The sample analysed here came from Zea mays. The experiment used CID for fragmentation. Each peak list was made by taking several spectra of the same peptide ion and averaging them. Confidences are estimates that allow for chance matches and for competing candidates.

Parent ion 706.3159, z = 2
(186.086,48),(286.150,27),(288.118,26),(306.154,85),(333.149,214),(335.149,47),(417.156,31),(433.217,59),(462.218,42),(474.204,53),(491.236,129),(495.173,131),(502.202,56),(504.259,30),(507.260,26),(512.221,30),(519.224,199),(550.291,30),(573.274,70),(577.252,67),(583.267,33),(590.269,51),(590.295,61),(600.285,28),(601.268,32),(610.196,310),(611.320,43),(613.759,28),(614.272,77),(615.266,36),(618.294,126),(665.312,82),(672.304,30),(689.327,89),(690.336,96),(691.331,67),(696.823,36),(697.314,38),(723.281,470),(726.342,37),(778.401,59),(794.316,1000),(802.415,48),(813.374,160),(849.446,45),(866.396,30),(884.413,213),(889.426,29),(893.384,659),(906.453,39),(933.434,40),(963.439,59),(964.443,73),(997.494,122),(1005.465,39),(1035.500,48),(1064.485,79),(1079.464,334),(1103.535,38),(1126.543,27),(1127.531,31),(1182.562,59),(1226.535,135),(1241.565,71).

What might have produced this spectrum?
GQFWVAIDC[Carbamidomethyl]C[Carbamidomethyl]R
Est. probability: 0.99

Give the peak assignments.
y6: 794.316
y7: 893.384
y5: 723.281
y8: 1079.464
y4: 610.196
b3: 333.149
b4: 519.224
y9: 1226.535
y3: 495.173
a4: 491.236
b5: 618.294
b6: 689.327
a5: 590.295
internal-FWV: 433.217
b4-NH3: 502.202
b7: 802.415
b2: 186.086
y2: 335.149
parent-H2O++: 697.314
b5-NH3: 601.268
b6-NH3: 672.304
internal-FWVA: 504.259
b5-H2O: 600.285
y9++: 613.759
internal-WV: 286.150

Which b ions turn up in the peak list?
b2, b3, b4, b5, b6 and b7.

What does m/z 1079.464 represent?
Peak at m/z 1079.464, assigned y8: the last 8 residues (WVAIDCCR), charge 1+.

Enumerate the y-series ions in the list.
y2, y3, y4, y5, y6, y7, y8 and y9.

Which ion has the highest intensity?
m/z 794.316 corresponds to y6, i.e. the last 6 residues (AIDCCR), charge 1+.